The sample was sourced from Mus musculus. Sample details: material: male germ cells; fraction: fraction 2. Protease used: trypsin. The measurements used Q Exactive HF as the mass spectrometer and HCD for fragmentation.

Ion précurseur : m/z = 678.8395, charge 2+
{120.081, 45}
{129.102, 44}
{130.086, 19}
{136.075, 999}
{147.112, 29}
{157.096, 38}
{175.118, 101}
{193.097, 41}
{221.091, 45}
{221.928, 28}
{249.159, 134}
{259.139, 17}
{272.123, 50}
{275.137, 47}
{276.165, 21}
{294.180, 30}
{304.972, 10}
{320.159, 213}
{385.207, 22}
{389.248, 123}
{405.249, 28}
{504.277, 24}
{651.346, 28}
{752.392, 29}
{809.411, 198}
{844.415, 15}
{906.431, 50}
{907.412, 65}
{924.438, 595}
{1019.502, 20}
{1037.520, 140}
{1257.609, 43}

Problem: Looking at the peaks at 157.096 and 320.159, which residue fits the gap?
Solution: The match is tyrosine (Y): gap 163.063, residue mass 163.063.

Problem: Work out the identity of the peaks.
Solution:
120.081 imm F
129.102 a(2)
136.075 imm Y
157.096 b(2)
175.118 y(1)
193.097 int. GY-CO
221.091 int. GY
259.139 y(2)-NH3
276.165 y(2)
320.159 b(3)
389.248 y(3)
504.277 y(4)
651.346 y(5)
752.392 y(6)
809.411 y(7)
906.431 y(8)-H2O
907.412 y(8)-NH3
924.438 y(8)
1019.502 y(9)-H2O
1037.520 y(9)
1257.609 y(11)

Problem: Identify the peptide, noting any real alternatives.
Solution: VGYIN(deam)GTFDLTR (confident)

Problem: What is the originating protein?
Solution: Ubiquitin carboxyl-terminal hydrolase 47 (Usp47, Q8BY87), residues 81 to 92.

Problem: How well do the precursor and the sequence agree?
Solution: A theoretical m/z of 678.8433 puts the error at -5.7 ppm.

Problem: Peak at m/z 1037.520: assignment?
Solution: m/z 1037.520 is due to y(9), that is, the last 9 residues (INGTFDLTR), charge 1+.